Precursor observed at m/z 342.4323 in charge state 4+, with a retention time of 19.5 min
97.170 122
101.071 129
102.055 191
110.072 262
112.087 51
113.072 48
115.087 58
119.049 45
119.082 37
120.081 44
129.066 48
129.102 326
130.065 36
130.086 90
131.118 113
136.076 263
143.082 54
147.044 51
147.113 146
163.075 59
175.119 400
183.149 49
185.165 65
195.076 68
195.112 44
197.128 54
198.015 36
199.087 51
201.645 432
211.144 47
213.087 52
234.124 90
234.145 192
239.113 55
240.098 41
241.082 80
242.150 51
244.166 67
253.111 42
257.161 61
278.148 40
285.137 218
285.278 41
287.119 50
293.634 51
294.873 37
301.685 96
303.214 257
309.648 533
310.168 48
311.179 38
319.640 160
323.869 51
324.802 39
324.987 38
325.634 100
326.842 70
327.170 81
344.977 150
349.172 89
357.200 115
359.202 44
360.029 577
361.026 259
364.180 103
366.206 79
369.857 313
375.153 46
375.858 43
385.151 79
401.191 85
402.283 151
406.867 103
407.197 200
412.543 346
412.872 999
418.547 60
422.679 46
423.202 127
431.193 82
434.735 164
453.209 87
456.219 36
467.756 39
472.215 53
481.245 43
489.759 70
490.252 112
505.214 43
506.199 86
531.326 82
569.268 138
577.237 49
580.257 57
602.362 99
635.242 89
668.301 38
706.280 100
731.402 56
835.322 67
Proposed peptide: LQEQHEAEVKR - 99%
Formula: C57H95N19O20
Calculated monoisotopic mass: 1365.7001 Da
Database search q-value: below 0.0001
Precursor neutral mass: 1365.700 Da
Order not shown by the fragments: E3-Q4
Explained peaks: 101.07 Imm-Q | 102.06 Imm-E | 110.07 Imm-H | 112.09 Imm-R-NH3 | 175.12 y1 | 201.65 y3++ | 242.15 b2 | 257.16 y4-H2O++ | 301.69 y5++ | 303.21 y2 | 357.20 y6-H2O++ | 366.21 y6++ | 375.86 y9+++ | 402.28 y3 | 418.55 y10+++ | 434.74 y7++ | 481.25 b4-H2O | 489.76 y8-H2O++ | 490.25 y8-NH3++ | 531.33 y4 | 602.36 y5 | 731.40 y6

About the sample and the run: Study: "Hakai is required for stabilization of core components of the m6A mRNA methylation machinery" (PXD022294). Origin (species): Drosophila melanogaster. The sample: strain: S2R+; material: cells; genotype: control knockdown (lacZ dsRNA). Digestion protease: trypsin. The measurements used Q Exactive Plus as the mass spectrometer and HCD for fragmentation.